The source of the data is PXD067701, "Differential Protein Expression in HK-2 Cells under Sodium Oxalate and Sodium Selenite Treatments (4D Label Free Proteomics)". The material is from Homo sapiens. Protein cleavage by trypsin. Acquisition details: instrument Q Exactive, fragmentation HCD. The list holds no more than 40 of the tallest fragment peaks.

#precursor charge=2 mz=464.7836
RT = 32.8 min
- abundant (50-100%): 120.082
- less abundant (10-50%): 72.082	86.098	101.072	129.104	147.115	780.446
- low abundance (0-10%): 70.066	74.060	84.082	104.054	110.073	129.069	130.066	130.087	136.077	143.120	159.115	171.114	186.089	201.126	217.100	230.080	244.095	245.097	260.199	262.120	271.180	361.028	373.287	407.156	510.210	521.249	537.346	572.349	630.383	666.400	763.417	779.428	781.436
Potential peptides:
- GAGLAAIVEK, probability 40%
Observed mass: 927.553 Da
Peak annotations:
72.082: imm(V)
84.082: imm(K-NH3)
86.098: imm(L/I)
101.072: a2
129.104: y1-H2O
130.087: y1-NH3
147.115: y1
186.089: b3
630.383: y6